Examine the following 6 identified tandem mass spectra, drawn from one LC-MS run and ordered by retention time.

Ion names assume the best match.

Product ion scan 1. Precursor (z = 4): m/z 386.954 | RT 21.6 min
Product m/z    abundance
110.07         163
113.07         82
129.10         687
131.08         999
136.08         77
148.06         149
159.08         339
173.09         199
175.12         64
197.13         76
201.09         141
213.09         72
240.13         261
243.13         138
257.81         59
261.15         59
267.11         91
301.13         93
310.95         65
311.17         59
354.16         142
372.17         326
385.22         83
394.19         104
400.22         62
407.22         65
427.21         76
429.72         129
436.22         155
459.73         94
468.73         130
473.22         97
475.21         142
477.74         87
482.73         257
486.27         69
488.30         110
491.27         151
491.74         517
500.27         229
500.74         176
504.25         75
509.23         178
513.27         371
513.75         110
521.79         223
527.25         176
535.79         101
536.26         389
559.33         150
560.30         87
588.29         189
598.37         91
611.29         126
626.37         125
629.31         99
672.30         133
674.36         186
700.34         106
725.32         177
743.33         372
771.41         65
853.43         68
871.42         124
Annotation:
* 588.29 = b5
* 674.36 = y7
* 559.33 = y6
* 475.21 = b4
* 429.72 = y9^2
* 488.30 = y5
* 771.41 = y8
* 175.12 = y1
* 257.81 = y8^3
Suggested sequence: RNCTIVSPDAGGAKR
Match probability: 90%
Mods: none
Neutral mass: 1543.787 Da

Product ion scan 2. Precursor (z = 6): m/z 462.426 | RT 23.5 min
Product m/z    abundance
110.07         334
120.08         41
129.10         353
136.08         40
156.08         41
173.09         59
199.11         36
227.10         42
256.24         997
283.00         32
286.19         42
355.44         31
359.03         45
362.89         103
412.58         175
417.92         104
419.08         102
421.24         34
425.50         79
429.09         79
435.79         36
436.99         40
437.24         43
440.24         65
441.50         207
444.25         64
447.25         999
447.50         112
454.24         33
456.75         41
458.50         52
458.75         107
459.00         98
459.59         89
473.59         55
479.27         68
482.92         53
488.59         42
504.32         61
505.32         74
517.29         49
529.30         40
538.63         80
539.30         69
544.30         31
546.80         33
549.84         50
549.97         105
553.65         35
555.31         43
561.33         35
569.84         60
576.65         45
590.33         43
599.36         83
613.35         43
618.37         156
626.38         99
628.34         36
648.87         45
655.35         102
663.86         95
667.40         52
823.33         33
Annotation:
* 110.07 = imm H
* 412.58 = y10^3
* 618.37 = y10^2
* 655.35 = b12-17^2
* 663.86 = b12^2
* 459.59 = parent-17^6
* 505.32 = y8^2
* 539.30 = y4
* 440.24 = y3
* 569.84 = y9^2
* 667.40 = y5
* 488.59 = b13^3
* 156.08 = y1
* 628.34 = b11^2
* 561.33 = y9-17^2
Suggested sequence: KNSQKIDRLDGAHAPELTKKVQRH
Match probability: 90%
Mods: none
Neutral mass: 2768.512 Da

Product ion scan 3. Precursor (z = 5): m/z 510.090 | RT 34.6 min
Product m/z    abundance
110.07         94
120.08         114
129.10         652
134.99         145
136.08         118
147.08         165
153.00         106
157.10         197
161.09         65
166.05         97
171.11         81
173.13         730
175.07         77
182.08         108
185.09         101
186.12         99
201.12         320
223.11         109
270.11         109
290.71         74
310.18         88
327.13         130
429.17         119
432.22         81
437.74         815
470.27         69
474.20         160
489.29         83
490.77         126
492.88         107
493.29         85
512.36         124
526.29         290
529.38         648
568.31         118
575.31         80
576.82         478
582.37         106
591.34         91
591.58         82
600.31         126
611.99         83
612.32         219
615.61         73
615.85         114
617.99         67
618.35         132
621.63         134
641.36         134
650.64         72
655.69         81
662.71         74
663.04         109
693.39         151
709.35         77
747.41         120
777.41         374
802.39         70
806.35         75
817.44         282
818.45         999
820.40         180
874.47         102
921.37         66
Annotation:
* 576.82 = y11^2
* 526.29 = y10^2
* 157.10 = a2
* 693.39 = y19^3
* 641.36 = b12^2
* 490.77 = y9^2
* 568.31 = y11-17^2
* 582.37 = b6
* 185.09 = b2
* 110.07 = imm H
* 493.29 = y4-18
* 655.69 = y18^3
* 575.31 = y16^3
* 617.99 = y17^3
Suggested sequence: SPGKVLLQSKDQITAGNAARKNHL
Match probability: 90%
Mods: none
Neutral mass: 2545.414 Da

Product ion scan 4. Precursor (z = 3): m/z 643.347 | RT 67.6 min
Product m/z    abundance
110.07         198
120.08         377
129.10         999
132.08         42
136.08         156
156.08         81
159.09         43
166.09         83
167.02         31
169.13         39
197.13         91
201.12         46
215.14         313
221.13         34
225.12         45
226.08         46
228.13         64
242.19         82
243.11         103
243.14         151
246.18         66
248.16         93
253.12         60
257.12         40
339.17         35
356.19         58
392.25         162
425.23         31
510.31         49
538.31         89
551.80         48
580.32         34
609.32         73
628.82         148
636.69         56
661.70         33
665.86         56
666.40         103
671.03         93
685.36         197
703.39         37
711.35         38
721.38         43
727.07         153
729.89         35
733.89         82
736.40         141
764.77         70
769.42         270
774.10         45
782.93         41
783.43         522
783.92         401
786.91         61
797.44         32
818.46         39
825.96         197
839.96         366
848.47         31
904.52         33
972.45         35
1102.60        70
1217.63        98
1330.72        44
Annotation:
* 120.08 = imm F
* 215.14 = a2
* 392.25 = y7^2
* 243.14 = b2
* 1217.63 = y11
* 538.31 = PRGNI internal
* 609.32 = y11^2
* 1102.60 = y10
* 246.18 = y2
* 786.91 = y14^2
* 665.86 = y12^2
* 551.80 = y10^2
* 225.12 = b2-18
* 1330.72 = y12
* 721.38 = y13-17^2
* 729.89 = y13^2
* 580.32 = b5-18
* 425.23 = PRGN internal
Suggested sequence: ELINQLDGFDPRGNIKV
Match probability: 99%
Mods: none
Neutral mass: 1927.019 Da

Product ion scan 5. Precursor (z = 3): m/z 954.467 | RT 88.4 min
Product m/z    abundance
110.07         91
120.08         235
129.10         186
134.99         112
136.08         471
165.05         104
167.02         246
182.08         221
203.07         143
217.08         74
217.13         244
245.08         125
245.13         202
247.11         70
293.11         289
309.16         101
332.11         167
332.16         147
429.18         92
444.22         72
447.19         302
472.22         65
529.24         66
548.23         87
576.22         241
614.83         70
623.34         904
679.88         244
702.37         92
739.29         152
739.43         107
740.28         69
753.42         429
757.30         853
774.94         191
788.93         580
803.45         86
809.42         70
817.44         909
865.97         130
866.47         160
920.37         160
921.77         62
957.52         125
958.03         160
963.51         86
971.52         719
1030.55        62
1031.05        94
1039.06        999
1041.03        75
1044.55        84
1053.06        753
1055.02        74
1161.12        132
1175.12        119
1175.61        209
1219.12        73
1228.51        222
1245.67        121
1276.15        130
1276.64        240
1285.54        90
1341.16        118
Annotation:
* 817.44 = b14^2
* 623.34 = b10^2
* 757.30 = y6
* 1053.06 = b18^2
* 971.52 = b17^2
* 788.93 = b13^2
* 136.08 = imm Y
* 753.42 = b12^2
* 447.19 = PFSD internal
* 293.11 = y2-18
* 217.13 = PF-28 internal
* 679.88 = b11^2
* 120.08 = imm F
* 1228.51 = y10
* 182.08 = y1
* 1175.61 = b20^2 M+1
* 245.13 = PF internal
* 332.11 = SDE internal
* 920.37 = y7
* 866.47 = b15^2 M+1
* 739.29 = y6-18
* 332.16 = PFS internal
* 203.07 = SD internal
* 865.97 = b15^2
* 245.08 = DE internal
* 1245.67 = b10
* 1175.12 = b20^2
* 309.16 = PPN internal
* 1285.54 = y11
* 217.08 = DE-28 internal
* 614.83 = b10-17^2
* 472.22 = PPNY internal
Suggested sequence: NRNVRYLTLDIFAGPPNYPFSDEY
Match probability: 90%
Mods: none
Neutral mass: 2860.379 Da

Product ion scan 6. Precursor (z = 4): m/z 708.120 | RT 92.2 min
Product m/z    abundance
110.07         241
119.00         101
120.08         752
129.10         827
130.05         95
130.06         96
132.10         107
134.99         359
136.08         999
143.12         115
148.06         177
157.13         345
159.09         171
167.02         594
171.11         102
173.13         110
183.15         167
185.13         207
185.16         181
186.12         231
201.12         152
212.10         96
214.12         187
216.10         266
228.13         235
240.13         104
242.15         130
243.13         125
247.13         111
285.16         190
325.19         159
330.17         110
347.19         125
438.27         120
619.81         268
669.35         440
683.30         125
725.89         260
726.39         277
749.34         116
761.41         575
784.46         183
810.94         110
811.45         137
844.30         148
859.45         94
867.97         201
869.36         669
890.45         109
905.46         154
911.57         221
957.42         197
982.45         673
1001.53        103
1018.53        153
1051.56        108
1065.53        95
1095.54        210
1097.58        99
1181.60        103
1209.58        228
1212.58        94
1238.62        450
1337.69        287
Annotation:
* 136.08 = imm Y
* 120.08 = imm F
* 982.45 = b8
* 869.36 = b7
* 761.41 = y13^2
* 1238.62 = y10
* 669.35 = y11^2
* 157.13 = AI-28 internal
* 1337.69 = y11
* 726.39 = y12^2 M+1
* 619.81 = y10^2
* 725.89 = y12^2
* 228.13 = LN internal
* 186.12 = NV-28 internal
* 1209.58 = b10
* 1095.54 = b9
* 185.13 = AI internal
* 867.97 = y15^2
* 285.16 = NVA internal
* 214.12 = NV internal
* 905.46 = y7
* 1018.53 = y8
* 683.30 = b5
* 243.13 = EI internal
* 749.34 = y6
* 143.12 = VA-28 internal
* 810.94 = y14^2
* 240.13 = b2-18
* 1181.60 = y9
* 171.11 = VA internal
* 859.45 = y15-17^2
Suggested sequence: KEDFYGEILNVAIVGYLRPEKNFD
Match probability: 99%
Mods: none
Neutral mass: 2828.451 Da

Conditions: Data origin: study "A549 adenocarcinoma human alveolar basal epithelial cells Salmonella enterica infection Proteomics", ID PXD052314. Species in the dataset: Escherichia coli and Homo sapiens. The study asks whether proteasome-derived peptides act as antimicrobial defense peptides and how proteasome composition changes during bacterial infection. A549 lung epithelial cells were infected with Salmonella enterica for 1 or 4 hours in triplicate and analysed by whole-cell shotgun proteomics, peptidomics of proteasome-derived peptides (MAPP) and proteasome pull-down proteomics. Sample details: strain: A549; material: cells. Measurement was carried out with no protease digestion. For these measurements the instrument was Orbitrap Exploris 480 and fragmentation was done by HCD.